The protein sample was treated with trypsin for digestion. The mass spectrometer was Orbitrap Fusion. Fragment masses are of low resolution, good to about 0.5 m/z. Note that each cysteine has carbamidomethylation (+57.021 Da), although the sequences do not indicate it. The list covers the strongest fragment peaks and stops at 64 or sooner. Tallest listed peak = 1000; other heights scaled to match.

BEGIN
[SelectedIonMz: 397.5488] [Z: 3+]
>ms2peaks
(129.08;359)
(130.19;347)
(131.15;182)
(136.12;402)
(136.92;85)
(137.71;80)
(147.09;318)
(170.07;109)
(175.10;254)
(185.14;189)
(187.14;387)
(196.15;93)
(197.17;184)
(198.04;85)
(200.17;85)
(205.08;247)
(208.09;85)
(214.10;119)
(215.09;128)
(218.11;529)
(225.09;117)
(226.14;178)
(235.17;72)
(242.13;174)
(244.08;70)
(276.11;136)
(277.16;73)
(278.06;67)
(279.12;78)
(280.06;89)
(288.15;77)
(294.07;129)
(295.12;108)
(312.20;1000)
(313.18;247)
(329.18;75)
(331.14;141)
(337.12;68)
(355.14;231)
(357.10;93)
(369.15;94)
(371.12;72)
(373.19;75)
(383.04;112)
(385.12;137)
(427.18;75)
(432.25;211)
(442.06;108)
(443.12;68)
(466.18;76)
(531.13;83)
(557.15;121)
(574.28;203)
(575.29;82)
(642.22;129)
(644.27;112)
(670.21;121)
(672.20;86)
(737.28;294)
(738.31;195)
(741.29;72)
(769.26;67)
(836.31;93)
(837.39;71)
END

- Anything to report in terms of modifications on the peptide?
  The answer is no.

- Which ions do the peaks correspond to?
  136.12 Imm-Y; 175.10 y1; 214.10 a2 or y3^2+; 225.09 b2-NH3; 242.13 b2; 312.20 y2; 337.12 b3-H2O; 355.14 b3; 369.15 y5^2+; 383.04 b6^2+; 427.18 y3; 466.18 y7-H2O^2+; 574.28 y4; 575.29 y4 13C; 737.28 y5; 836.31 y6

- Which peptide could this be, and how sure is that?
  LQLVYFDHR
Conf.: 0.99

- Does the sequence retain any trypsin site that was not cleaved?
  Count: 0.

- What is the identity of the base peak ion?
  Ion: y2. m/z: 312.20. Corresponds to the last 2 residues (HR), charge 1+.

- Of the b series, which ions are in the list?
  b2, b3 and b6.

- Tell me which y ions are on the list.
  y1, y2, y3, y4, y5 and y6.